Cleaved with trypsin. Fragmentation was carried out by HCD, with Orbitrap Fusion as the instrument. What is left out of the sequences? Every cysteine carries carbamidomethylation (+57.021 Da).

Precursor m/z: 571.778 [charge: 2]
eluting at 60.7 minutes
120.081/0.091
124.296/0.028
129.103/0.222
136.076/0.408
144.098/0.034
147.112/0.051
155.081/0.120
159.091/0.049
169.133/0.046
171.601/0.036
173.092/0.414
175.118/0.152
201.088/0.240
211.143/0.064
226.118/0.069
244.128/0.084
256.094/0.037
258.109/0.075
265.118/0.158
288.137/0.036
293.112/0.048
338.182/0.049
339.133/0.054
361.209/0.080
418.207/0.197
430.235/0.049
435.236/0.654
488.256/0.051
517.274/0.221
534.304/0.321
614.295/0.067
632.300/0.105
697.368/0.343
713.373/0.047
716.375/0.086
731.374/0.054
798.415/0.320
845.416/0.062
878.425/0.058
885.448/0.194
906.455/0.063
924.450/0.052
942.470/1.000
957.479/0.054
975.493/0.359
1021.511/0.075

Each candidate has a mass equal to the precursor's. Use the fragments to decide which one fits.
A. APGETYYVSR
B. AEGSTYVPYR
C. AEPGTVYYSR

AEGSTYVPYR, option B. Ion types: b and y; matched: 2 for A, 10 for B and 4 for C.

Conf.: very high
Annotation: imm(Y) = 136.076, a2 = 173.092, y1 = 175.118, b2 = 201.088, b3 = 258.109, internal TY = 265.118, y2 = 338.182, y3-NH3 = 418.207, y3 = 435.236, y4-NH3 = 517.274, y4 = 534.304, y5 = 697.368, y6 = 798.415, y7 = 885.448, y8 = 942.470